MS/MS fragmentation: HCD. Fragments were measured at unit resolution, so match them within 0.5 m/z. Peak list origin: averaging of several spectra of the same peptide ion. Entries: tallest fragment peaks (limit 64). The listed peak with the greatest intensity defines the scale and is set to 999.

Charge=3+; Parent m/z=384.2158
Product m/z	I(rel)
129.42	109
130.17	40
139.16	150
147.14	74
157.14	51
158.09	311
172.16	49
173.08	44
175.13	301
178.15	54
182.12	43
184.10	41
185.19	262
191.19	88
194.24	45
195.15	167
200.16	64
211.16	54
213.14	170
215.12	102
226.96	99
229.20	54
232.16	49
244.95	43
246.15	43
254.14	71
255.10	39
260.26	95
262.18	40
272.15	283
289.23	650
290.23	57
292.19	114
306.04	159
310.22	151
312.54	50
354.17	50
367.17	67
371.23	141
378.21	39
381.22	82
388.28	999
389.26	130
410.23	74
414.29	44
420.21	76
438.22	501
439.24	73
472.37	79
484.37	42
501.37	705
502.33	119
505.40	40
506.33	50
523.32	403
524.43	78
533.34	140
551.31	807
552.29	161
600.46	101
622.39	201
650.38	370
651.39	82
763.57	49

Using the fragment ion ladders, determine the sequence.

From precursor m/z 384.2158 and charge 3+, the neutral mass comes to 1149.626 Da.

y series, C-terminal end first, starting from the mass of water plus a proton (19.018):
y1 175.13: +156.11 = R
y2 232.16: +57.03 = G
y3 289.23: +57.07 = G
y4 388.28: +99.05 = V
y5 501.37: +113.09 = L/I
y6 600.46: +99.09 = V
End of the y ladder to MH+: 550.17 = a stretch of undetermined residues

Series: b; read from: N-terminus; start: a proton (1.007):
b2 195.15: +194.14 = a gap that fits G + H, or P + P (order open)
b3 310.22: +115.07 = D
b4 381.22: +71.00 = A
b5 438.22: +57.00 = G
b6 551.31: +113.09 = L/I
b7 650.38: +99.07 = V
b8 763.57: +113.19 = L/I

Putting the steps together: <194.14>DAGLVLVGGR. This is not a full sequence. L stands for leucine or isoleucine, which have the same mass.

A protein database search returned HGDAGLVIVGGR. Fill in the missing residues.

- HG: calculated 194.080, observed 194.14
Its calculated mass is 1149.625 Da, and the precursor gives 1149.626.

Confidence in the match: very high, 99%
Ion assignments: y1 +R at 175.13 | y2 +G at 232.16 | y3 +G at 289.23 | y4 +V at 388.28 | y5 +I at 501.37 | y6 +V at 600.46 | b2 +HG at 195.15 | b3 +D at 310.22 | b4 +A at 381.22 | b4^2 at 191.19 | b5 +G at 438.22 | b6 +L at 551.31 | b7 +V at 650.38 | b8 +I at 763.57 | y1-H2O at 157.14 | y2-NH3 at 215.12 | y3-NH3 at 272.15 | y4-NH3 at 371.23 | y5-NH3 at 484.37 | b3-H2O at 292.19 | b5-H2O at 420.21 | b6-H2O at 533.34 | y4 M+1 at 389.26 | b5 M+1 at 439.24 | y5 M+1 at 502.33 | b6 M+1 at 552.29 | b7 M+1 at 651.39